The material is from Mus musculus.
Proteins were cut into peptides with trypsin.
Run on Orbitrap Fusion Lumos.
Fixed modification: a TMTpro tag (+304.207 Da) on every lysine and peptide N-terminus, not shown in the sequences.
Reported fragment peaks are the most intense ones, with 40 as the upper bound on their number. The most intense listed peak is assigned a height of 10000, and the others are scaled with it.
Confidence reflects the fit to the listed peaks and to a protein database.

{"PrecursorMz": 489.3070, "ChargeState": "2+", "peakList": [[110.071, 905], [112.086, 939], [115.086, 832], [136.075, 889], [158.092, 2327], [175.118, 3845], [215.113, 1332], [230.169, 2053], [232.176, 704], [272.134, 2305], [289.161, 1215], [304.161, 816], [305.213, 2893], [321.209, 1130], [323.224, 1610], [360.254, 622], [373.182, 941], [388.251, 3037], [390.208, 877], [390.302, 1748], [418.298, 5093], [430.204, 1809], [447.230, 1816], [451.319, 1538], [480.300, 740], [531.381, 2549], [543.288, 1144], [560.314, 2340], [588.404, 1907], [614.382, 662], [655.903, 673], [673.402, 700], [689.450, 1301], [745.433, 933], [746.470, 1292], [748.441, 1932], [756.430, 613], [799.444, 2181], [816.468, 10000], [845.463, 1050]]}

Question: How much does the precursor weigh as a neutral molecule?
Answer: The value is 976.599 Da, the product of (m/z − 1.00728) and 2.

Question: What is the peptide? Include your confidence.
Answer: LIGTGGR 99%

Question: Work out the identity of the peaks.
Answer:
imm R-NH3 112.086
y1-NH3 158.092
y1 175.118
y2-NH3 215.113
y3-NH3 272.134
y3 289.161
cleaved tag 305.213
y4-NH3 373.182
y4 390.208
a1 390.302
b1 418.298
y5-NH3 430.204
y5 447.230
precursor-H2O^2 480.300
b2 531.381
y6-NH3 543.288
y6 560.314
b3 588.404
b4 689.450
b5 746.470

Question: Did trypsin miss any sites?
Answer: None were missed.